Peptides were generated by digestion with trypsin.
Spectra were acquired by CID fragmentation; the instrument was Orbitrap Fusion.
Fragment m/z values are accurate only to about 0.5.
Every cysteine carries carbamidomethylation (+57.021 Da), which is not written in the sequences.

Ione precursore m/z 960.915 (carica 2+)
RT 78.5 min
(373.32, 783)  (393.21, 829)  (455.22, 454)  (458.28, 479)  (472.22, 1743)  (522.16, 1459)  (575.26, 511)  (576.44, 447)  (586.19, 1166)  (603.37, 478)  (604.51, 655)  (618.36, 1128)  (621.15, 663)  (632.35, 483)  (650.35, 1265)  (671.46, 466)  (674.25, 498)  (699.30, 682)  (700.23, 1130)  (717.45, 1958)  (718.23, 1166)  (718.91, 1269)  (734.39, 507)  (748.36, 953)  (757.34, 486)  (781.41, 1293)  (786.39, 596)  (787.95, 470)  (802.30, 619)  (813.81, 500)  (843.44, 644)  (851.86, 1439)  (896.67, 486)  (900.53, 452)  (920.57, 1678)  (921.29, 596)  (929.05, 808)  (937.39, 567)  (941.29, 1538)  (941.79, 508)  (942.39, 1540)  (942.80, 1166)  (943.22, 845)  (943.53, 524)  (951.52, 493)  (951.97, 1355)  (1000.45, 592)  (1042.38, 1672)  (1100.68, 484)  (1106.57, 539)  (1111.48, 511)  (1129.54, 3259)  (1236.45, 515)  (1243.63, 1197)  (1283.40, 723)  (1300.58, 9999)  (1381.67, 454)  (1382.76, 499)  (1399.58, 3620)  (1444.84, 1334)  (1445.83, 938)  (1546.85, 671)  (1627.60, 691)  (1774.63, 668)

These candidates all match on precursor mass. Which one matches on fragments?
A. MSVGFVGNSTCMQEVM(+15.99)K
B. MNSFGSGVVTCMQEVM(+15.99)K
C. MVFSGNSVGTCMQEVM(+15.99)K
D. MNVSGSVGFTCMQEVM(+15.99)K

Candidate A. For the b and y ions, the match counts are 17 for A, 10 for B, 10 for C and 10 for D.

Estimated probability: 98%
Peak labels: [(393.21, "y3"), (522.16, "b5 or y4"), (603.37, "b6-18"), (621.15, "b6"), (632.35, "y5-18"), (650.35, "y5"), (700.23, "y12(2+)"), (781.41, "y6"), (802.30, "y14(2+)"), (851.86, "y15(2+)"), (941.29, "y7"), (951.97, "parent-18(2+)"), (1042.38, "y8"), (1111.48, "y9-18"), (1129.54, "y9"), (1243.63, "y10"), (1283.40, "y11-17"), (1300.58, "y11"), (1399.58, "y12"), (1546.85, "y13"), (1627.60, "b15"), (1774.63, "b16")]